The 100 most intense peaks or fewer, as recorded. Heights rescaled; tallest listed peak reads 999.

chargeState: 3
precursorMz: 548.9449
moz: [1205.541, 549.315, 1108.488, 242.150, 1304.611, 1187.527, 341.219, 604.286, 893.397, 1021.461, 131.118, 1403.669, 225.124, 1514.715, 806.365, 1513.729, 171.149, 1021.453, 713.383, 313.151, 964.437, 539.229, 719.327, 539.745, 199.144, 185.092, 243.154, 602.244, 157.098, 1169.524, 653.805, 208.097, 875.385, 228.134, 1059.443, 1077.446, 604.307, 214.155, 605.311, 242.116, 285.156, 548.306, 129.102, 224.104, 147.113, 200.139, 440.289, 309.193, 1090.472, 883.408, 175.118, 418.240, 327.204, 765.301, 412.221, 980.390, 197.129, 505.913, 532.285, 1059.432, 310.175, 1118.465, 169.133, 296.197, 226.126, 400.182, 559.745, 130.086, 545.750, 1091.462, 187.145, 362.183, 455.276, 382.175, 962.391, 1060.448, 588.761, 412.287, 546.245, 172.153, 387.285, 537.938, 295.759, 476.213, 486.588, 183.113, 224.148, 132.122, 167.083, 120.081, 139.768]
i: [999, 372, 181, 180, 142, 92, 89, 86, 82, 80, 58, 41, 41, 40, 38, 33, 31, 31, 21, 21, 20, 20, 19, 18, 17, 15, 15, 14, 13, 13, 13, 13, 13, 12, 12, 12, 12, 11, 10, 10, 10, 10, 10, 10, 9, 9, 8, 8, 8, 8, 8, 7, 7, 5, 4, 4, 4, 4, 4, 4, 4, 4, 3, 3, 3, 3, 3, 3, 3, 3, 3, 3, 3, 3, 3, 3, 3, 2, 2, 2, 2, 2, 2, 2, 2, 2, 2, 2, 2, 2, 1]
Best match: LQVVPSGASSDGERDK
Conf.: confident
Alternatives: n/a
Formula: C67H113N21O27
Calculated mass: 1643.8115 Da
Precursor mass error: +0.8 ppm
Intensity explained: 72%
Bond coverage: 12 of 15
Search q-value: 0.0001
Source protein: Iroquois-class homeodomain protein IRX-5-like isoform X1 (LOC113505420, A0A7E5WTL4)
Position in protein: 318-333
Observed mass: 1643.813 Da
Order not fixed by the main ion series: L1-Q2, G12-E13, R14-D15
Peak assignments:
| m/z | ion |
|---|---|
| 147.11 | y1 |
| 418.24 | y3 |
| 604.31 | y5 |
| 719.33 | y6 |
| 806.37 | y7 |
| 893.40 | y8 |
| 964.44 | y9 |
| 1021.45 | y10 |
| 1108.49 | y11 |
| 1205.54 | y12 |
| 1304.61 | y13 |
| 1403.67 | y14 |
| 242.15 | b2 |
| 341.22 | b3 |
| 440.29 | b4 |
| 129.10 | y1-H2O |
| 130.09 | y1-NH3 |
| 875.39 | y8-H2O |
| 1090.47 | y11-H2O |
| 1091.46 | y11-NH3 |
| 1187.53 | y12-H2O |
| 1513.73 | y15-H2O |
| 1514.72 | y15-NH3 |
| 225.12 | b2-NH3 |
| 214.16 | a2 |
| 157.10 | int PS-CO |
| 167.08 | int PS-H2O |
| 169.13 | int VP-CO |
| 171.15 | int VV-CO |
| 185.09 | int PS |
| 197.13 | int VP |
| 199.14 | int VV |
| 200.14 | int QV-CO |
| 224.10 | int PSG-H2O |
| 228.13 | int QV |
| 242.12 | int PSG |
| 296.20 | int VVP |
| 313.15 | int PSGA |
| 327.20 | int QVV |
| 400.18 | int PSGAS |
| 172.15 | int VV-CO+i |
| 226.13 | b2-NH3+i |
| 243.15 | b2+i |

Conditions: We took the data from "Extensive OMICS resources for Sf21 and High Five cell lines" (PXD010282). The study covers Spodoptera frugiperda and Trichoplusia ni. Proteins were cut into peptides with trypsin. Fragment peaks have been charge-reduced to 1+ wherever their charge could be determined.